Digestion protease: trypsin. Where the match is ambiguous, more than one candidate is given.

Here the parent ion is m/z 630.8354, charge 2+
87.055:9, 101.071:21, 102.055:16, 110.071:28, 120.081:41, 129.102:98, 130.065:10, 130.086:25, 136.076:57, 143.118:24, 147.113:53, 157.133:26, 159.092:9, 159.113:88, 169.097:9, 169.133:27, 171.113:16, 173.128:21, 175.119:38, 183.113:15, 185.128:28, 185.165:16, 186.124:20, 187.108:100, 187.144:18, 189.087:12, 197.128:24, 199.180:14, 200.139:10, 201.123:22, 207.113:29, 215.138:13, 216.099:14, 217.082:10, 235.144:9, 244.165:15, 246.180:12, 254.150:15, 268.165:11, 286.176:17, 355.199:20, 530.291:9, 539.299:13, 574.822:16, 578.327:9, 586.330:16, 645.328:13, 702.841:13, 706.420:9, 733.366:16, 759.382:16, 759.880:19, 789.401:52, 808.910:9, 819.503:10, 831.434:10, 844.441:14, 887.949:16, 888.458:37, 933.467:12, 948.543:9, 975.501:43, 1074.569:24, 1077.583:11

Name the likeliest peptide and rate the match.
SVVSVGDEIEVK (99%)

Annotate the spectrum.
187.11 -> b2, 129.10 -> y1-H2O, 159.11 -> a2, 147.11 -> y1, 789.40 -> y7, 975.50 -> y9, 888.46 -> y8, 130.09 -> y1-NH3, 1074.57 -> y10, 355.20 -> b4-H2O, 286.18 -> b3, 102.06 -> imm E, 246.18 -> y2, 268.17 -> b3-H2O, 169.10 -> b2-H2O

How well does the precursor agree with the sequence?
The computed m/z is 630.8377; the error is therefore -3.7 ppm.

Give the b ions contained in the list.
b2 and b3.